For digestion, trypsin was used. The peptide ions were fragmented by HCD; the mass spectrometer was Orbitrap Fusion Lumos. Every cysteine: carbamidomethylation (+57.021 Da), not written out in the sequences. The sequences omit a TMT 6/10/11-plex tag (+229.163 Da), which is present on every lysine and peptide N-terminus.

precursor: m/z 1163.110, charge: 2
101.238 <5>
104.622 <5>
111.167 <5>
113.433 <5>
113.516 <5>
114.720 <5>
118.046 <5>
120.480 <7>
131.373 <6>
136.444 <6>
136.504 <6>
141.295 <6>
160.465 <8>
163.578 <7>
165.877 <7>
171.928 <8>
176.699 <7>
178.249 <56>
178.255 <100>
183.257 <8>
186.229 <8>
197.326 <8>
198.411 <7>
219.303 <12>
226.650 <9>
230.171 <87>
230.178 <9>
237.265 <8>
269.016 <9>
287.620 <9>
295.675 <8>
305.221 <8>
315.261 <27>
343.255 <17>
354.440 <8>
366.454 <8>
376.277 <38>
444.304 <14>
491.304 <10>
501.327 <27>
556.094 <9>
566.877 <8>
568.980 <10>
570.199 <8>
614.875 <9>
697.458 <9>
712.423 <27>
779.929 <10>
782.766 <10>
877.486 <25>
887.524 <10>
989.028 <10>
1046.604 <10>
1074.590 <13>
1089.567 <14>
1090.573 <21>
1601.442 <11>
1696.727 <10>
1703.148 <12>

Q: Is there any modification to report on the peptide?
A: No, none to report.

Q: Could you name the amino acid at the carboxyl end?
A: Lysine (K)

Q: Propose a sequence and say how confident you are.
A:
- ITGPNPTYYPDGSIEDK [99%]

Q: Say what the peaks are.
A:
m/z 230.171: tag ion
m/z 376.277: y1
m/z 712.423: b5
m/z 501.327: b3
m/z 315.261: a1
m/z 877.486: y6
m/z 343.255: b1
m/z 1089.567: y8
m/z 444.304: b2
m/z 491.304: y2

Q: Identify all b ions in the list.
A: b1, b2, b3 and b5.